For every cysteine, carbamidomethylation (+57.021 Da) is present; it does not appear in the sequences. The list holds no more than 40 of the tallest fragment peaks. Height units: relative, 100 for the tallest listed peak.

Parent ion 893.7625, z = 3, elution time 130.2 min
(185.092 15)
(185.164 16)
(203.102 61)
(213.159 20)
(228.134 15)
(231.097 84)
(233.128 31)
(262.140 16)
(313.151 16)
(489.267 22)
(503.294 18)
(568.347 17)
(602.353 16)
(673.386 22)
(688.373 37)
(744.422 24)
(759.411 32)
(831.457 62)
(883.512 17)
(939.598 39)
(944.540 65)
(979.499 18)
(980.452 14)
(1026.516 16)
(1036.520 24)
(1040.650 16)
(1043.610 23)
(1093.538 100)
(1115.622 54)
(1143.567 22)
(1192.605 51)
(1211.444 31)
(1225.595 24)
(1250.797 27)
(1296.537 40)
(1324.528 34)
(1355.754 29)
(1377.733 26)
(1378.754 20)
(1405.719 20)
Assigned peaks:
185.092,int(PS)
185.164,int(VL-28)
203.102,a2
213.159,int(VL)
228.134,int(NL)
231.097,b2
262.140,y2
313.151,int(PSQ)
489.267,y4
602.353,y5
673.386,y6
744.422,y7
831.457,y8
944.540,y9
1026.516,y20(2+)
1043.610,y10
1143.567,y22(2+)
1211.444,b11
1296.537,a12
1324.528,b12
1355.754,y13
Best hit: TEYSFDSGSTNLPSQVLSAALNLDK and a sodium ion in place of a proton (+21.982 Da), position not fixed by the fragments 90%
From protein: Foldase protein PrsA (prsA, Q8CVC6); Protein positions: 187-211; Taxon: Streptococcus mutans; Observed mass: 2678.266 Da

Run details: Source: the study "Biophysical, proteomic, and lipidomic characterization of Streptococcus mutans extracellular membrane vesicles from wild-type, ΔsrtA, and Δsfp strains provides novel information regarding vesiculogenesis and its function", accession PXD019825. The sample under study is from Streptococcus mutans serotype C. Sample conditions: material: cytoplasmic membrane; medium: Terleckyj defined medium; genotype: wild type. The protease used was trypsin. Instrument = Q Exactive HF.